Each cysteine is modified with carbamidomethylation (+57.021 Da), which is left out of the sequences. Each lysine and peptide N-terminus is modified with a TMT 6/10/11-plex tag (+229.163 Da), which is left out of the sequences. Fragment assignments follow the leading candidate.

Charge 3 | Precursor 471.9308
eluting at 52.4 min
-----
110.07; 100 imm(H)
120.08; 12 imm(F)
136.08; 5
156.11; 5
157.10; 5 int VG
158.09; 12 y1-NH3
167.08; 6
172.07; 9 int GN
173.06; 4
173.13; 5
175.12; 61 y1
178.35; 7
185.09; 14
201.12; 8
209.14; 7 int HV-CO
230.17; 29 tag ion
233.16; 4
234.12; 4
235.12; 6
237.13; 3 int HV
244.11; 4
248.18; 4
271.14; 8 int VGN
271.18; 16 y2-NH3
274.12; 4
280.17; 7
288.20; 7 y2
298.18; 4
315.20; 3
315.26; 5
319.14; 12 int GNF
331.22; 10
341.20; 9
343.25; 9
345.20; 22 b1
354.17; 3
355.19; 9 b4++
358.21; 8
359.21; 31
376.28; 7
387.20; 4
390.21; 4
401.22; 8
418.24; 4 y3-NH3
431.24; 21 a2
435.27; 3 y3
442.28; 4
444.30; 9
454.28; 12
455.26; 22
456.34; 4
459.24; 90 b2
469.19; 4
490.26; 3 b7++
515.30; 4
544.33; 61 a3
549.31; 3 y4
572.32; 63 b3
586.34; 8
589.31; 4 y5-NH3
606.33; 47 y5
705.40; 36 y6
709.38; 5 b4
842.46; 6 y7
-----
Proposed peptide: DNIHVGNFLR (0.99)
Modifications: only the fixed ones
Matched intensity: 72%
Backbone bonds with an ion: 9 of 9
Protein match: DNA-directed primase/polymerase protein (PRIMPOL, Q96LW4)
Observed mass: 1412.771 Da

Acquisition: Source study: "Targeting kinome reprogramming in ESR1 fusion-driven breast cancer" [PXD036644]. The study's record names Homo sapiens and Mus musculus. The study profiles proteome, phosphoproteome and enriched kinome of estrogen receptor-positive breast cancer patient-derived xenograft tumors, including ESR1 fusion-driven models, to find kinase reprogramming that could be targeted. Tumors were compared in multiplexed TMT experiments with deep fractionation and by targeted kinobead assays. The protease used was trypsin. Note that the data were acquired on LTQ Orbitrap with HCD fragmentation.